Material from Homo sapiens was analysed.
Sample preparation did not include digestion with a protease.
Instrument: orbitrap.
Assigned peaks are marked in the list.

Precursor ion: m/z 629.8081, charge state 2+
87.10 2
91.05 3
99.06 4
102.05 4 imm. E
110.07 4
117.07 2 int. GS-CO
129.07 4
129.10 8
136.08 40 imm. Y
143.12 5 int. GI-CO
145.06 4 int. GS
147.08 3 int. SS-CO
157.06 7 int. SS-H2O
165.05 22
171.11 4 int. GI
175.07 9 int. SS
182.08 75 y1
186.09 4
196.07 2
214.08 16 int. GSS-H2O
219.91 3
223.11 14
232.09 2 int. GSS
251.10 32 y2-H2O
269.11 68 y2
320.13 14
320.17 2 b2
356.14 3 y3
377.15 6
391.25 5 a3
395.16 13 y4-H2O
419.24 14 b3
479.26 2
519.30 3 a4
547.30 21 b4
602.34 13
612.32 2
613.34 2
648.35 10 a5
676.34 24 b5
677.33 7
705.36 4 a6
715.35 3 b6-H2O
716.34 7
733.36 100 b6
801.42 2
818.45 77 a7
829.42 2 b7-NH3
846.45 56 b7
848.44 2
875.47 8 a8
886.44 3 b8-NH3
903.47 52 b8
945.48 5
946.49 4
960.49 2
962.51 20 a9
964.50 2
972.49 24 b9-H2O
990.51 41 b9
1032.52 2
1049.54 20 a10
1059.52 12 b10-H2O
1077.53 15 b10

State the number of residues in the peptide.
11 residues long.

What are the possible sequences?
RYVQEGIGSSY
Estimated confidence: high